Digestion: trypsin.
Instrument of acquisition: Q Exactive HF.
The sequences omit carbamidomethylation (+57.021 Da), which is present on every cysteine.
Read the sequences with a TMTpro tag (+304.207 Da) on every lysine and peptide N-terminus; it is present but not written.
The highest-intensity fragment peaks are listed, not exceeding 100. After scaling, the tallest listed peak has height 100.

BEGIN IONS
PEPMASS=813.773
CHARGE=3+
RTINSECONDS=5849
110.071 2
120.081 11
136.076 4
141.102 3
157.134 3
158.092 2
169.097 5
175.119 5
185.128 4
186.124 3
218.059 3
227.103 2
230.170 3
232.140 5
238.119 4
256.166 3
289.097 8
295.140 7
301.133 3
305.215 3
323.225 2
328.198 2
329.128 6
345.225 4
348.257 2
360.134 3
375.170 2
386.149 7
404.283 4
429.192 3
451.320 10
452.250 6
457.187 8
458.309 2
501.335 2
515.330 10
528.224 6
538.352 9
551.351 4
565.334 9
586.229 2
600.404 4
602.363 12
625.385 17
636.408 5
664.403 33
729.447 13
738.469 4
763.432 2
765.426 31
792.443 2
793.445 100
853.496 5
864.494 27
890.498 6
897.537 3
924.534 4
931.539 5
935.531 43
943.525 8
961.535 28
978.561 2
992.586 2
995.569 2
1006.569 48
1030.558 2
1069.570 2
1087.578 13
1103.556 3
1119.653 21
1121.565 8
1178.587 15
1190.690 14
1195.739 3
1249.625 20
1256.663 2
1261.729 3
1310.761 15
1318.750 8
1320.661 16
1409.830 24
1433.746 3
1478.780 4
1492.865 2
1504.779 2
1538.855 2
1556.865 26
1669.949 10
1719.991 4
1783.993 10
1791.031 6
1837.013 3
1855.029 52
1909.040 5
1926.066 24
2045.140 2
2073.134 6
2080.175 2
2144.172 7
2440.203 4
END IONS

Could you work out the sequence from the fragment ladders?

A precursor at m/z 813.773 with charge 3+ means a neutral mass of 2438.297 Da.

y series, reading in from the C-terminus, initial value water plus a proton (19.018):
y1 175.119: +156.101 = R
y2 232.140: +57.021 = G
y3 345.225: +113.085 = L/I
y4 458.309: +113.084 = L/I
y5 515.330: +57.021 = G
y6 602.363: +87.033 = S
y7 765.426: +163.063 = Y
y8 864.494: +99.068 = V
y9 935.531: +71.037 = A
y10 1006.569: +71.038 = A
y11 1119.653: +113.084 = L/I
y12 1190.690: +71.037 = A
y13 1261.729: +71.039 = A
y14 1318.750: +57.021 = G
y15 1478.780: +160.030 = C(+57.02)
How far from the last y ion to MH+? 960.52 = an unassigned stretch

From a start of one proton (1.007), the b ions read from the N-terminal end:
b1 452.250: +451.243 = M(+15.99) with the terminal +304.21
b2 565.334: +113.084 = L/I
b3 664.403: +99.069 = V
b4 793.445: +129.042 = E
b5 890.498: +97.053 = P
b6 961.535: +71.037 = A
b7 1121.565: +160.030 = C(+57.02)
b8 1178.587: +57.022 = G
b9 1249.625: +71.038 = A
b10 1320.661: +71.036 = A
b11 1433.746: +113.085 = L/I
b12 1504.779: +71.033 = A

Assigned peptide M(ox)LVEPACGAALAAVYSGILGR, theoretical mass 2438.299 Da. These steps cannot tell L from I.

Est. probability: 99%
Fragment annotation: b4+ = 793.445 | y10+ = 1006.569 | y9+ = 935.531 | b3+ = 664.403 | y7+ = 765.426 | b6+ = 961.535 | y8+ = 864.494 | y11+ = 1119.653 | b9+ = 1249.625 | b10+ = 1320.661 | b8+ = 1178.587 | y12+ = 1190.690 | b4-CH4SO+ = 729.447 | y6+ = 602.363 | y5+ = 515.330 | b2+ = 565.334 | b6-H2O+ = 943.525 | b7+ = 1121.565 | PACGA internal = 457.187 | ACG internal = 289.097 | y14+ = 1318.750 | PACG internal = 386.149 | b19-CH4SO+ = 2144.172 | PACGAA internal = 528.224 | b5+ = 890.498 | PAC internal = 329.128 | b1+ = 452.250 | a3+ = 636.408 | y1+ = 175.119 | y2+ = 232.140 | PA internal = 169.097 | imm Y = 136.076 | AL internal = 185.128 | y3+ = 345.225 | b3-CH4SO+ = 600.404 | y15+ = 1478.780 | AAL internal = 256.166 | ACGA internal = 360.134 | CG internal = 218.059 | b11+ = 1433.746 | whole tag = 305.215 | b7-H2O+ = 1103.556 | AL-CO internal = 157.134 | b6-CH4SO+ = 897.537 | PA-CO internal = 141.102 | y13+ = 1261.729 | precursor-CH4SO+++ = 792.443 | y3-NH3+ = 328.198 | y4+ = 458.309 | y1-NH3+ = 158.092 | b12+ = 1504.779 | b10-CH4SO+ = 1256.663 | b2-CH4SO+ = 501.335 | EP internal = 227.103